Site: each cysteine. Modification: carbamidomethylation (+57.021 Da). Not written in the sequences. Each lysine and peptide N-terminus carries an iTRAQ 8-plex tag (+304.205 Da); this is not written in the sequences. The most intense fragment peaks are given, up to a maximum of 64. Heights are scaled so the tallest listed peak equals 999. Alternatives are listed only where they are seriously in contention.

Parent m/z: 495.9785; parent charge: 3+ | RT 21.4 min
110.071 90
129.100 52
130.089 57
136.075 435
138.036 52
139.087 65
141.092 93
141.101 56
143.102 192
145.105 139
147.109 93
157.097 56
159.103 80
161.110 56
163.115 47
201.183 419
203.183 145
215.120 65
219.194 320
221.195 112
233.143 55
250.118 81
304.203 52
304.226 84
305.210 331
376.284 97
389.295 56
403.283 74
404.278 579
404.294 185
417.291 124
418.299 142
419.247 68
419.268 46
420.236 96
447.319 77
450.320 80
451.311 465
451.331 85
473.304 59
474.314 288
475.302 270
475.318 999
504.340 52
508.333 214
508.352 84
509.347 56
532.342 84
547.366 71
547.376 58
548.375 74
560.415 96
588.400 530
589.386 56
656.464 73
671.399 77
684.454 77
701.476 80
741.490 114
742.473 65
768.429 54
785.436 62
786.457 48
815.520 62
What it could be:
1. VALINYGK (confidence 0.99)
Theoretical neutral mass: 1484.9176 Da; Error: -2.7 ppm; Bonds covered: 7 of 7; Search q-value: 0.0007; Species: Arachis hypogaea; Precursor neutral mass: 1484.914 Da
Peak annotations: 475.32 [b2]; 404.28 [b1]; 588.40 [b3]; 451.31 [y1]; 136.08 [imm. Y]; 305.21 [tag ion]; 508.33 [y2]; 376.28 [a1]; 560.42 [a3]; 701.48 [b4]; 447.32 [a2]; 671.40 [y3]; 785.44 [y4]; 815.52 [b5]; 768.43 [y4-NH3]

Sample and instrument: Sample species: Arachis hypogaea. Experimental condition: run type: fraction series; material: shell; extract: high-pH reversed-phase peptide fraction; itraq channels: mixed treatment conditions. Proteolytic enzyme: trypsin. The data come from TripleTOF 5600.